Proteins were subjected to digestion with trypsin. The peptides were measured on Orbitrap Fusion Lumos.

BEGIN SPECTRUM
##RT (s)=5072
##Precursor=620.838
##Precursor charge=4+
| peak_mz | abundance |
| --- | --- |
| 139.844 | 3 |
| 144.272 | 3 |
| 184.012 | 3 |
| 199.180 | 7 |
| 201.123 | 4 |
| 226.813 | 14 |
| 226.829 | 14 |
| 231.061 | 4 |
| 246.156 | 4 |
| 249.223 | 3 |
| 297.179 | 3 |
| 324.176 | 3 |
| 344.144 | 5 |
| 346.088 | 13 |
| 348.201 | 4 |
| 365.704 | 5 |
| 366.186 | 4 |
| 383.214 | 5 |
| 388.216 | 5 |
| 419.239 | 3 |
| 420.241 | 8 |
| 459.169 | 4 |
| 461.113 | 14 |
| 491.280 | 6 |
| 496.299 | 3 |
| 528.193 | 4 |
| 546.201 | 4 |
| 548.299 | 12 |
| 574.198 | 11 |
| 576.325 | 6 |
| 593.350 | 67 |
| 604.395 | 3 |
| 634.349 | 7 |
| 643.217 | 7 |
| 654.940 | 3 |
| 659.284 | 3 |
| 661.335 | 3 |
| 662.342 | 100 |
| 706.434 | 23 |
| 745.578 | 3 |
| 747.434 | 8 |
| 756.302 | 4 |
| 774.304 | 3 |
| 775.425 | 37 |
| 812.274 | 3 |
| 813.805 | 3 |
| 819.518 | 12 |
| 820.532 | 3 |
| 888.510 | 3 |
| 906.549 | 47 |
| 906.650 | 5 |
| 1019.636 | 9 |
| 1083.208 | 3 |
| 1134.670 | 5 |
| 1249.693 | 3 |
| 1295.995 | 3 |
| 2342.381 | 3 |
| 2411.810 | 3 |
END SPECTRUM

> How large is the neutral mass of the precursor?
With 1.00728 as the proton mass, (m/z − 1.00728) × 4 = 2479.323 Da.

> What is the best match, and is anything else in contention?
(tmtpro)-DAGNIIIDDDDISLLPLHAR
Conf.: near certain, 99%

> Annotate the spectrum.
201.123 = internal-IS | 231.061 = internal-DD | 246.156 = y2 | 297.179 = y5(2+) | 344.144 = internal-IDD | 346.088 = internal-DDD | 348.201 = internal-PLH | 366.186 = y3-NH3 | 383.214 = y3 | 419.239 = internal-PLHA | 420.241 = b1 | 459.169 = internal-IDDD | 461.113 = internal-DDDD | 491.280 = b2 | 496.299 = y4 | 548.299 = b3 | 576.325 = y5-NH3 | 593.350 = y5 | 634.349 = a4 | 662.342 = b4 | 706.434 = y6 | 747.434 = a5 | 775.425 = b5 | 819.518 = y7 | 888.510 = b6 | 906.549 = y8 | 1019.636 = y9 | 1134.670 = y10 | 1249.693 = y11

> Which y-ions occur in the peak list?
y2, y3, y4, y5, y6, y7, y8, y9, y10 and y11.

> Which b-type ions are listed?
b1, b2, b3, b4, b5 and b6.

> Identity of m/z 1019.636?
The ion y9 gives the peak at m/z 1019.636; it corresponds to the last 9 residues (ISLLPLHAR), charge 1+.